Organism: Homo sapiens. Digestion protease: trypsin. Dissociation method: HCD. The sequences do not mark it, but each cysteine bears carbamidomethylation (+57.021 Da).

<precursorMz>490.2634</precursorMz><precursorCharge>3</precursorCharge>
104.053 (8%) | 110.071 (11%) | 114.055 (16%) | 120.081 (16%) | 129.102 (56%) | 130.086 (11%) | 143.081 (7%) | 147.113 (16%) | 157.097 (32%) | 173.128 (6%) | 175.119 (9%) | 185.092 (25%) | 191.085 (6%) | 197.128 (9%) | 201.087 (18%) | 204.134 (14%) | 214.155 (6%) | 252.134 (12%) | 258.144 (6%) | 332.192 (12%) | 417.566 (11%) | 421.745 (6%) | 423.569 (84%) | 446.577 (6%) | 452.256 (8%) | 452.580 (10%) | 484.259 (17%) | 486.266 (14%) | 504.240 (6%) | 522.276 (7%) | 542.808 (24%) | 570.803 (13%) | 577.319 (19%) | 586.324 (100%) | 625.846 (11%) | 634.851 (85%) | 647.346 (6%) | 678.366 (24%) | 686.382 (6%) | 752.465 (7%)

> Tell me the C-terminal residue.
K, that is, lysine.

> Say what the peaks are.
147.11 y1, 204.13 y2, 332.19 y4, 686.38 y7, 421.75 y8 2+, 486.27 y9 2+, 542.81 y10 2+, 586.32 y11 2+, 634.85 y12 2+, 423.57 y12 3+, 678.37 y13 2+, 452.58 y13 3+, 114.06 b1, 201.09 b2, 129.10 y1-H2O, 130.09 y1-NH3, 258.14 y3-NH3, 577.32 y11-H2O 2+, 625.85 y12-H2O 2+, 484.26 parent-H2O 3+, 157.10 int(SP-CO), 185.09 int(SP)

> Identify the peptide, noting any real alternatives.
[Acetyl]-ASPSLERPEKGAGK
Estimated confidence: 99%
Lower-ranked matches: none found